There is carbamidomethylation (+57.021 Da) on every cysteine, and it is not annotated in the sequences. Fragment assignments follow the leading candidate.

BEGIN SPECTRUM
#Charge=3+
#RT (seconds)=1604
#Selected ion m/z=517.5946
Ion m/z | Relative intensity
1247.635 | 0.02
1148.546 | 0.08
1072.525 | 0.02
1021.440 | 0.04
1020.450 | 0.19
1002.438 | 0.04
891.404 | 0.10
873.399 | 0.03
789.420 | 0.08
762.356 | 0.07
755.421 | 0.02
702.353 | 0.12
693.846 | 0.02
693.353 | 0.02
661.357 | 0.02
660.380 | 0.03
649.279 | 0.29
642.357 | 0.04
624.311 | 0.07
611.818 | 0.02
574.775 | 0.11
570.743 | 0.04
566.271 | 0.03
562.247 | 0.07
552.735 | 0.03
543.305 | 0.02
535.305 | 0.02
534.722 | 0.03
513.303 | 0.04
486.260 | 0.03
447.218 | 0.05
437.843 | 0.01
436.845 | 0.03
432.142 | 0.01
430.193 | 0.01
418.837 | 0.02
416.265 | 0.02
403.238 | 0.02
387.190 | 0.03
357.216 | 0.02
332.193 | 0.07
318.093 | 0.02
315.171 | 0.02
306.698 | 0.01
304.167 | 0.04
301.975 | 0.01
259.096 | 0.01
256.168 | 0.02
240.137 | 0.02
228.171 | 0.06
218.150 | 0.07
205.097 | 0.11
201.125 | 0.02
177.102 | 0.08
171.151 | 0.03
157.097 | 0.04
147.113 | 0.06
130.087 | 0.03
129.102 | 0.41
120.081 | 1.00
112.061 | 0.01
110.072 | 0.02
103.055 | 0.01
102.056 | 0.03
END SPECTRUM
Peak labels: y1 (147.113), y2 (218.150), y3 (332.193), y4 (447.218), y5 (562.247), y6 (649.279), y7 (762.356), y8 (891.404), y9 (1020.450), y10 (1148.546), y10^2 (574.775), y11^2 (624.311), y13^2 (702.353), b2 (205.097), b3 (304.167), b4 (403.238), b6 (660.380), b7 (789.420), y1-18 (129.102), y1-17 (130.087), y2-17 (201.125), y4-17 (430.193), y8-18 (873.399), y9-18 (1002.438), y13-18^2 (693.353), y13-17^2 (693.846), b6-18 (642.357), b9-18^2 (486.260), a2 (177.102), int. GV (157.097), int. VK (228.171), int. GVV (256.168), int. SDD (318.093), int. VKE (357.216), int. KEE (387.190), E immonium (102.056), F immonium (120.081)
Top candidate: FGVVKEEISDDNAK
Confidence: 0.99
Not ruled out: none close
Chemical formula: C67H107N17O25
Calculated monoisotopic mass: 1549.7624 Da
Share of listed intensity explained: 86%
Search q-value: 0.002
Protein match: Segment polarity protein dishevelled homolog DVL-3 (DVL3, Q92997)
Species: Homo sapiens
Neutral mass: 1549.762 Da
Order not shown by the fragments: none

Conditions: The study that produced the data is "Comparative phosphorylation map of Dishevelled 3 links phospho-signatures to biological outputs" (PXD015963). The sample was sourced from Homo sapiens. Conditions of this sample: strain: HEK293T; material: cells, anti-FLAG immunoprecipitate (DVL3 gel band); genotype: FLAG-DVL3 overexpression; treatment: TTBK2 co-expression; extract: TiO2 phosphopeptide enrichment. Proteins were subjected to digestion with trypsin. Acquired on LTQ Orbitrap Elite with HCD.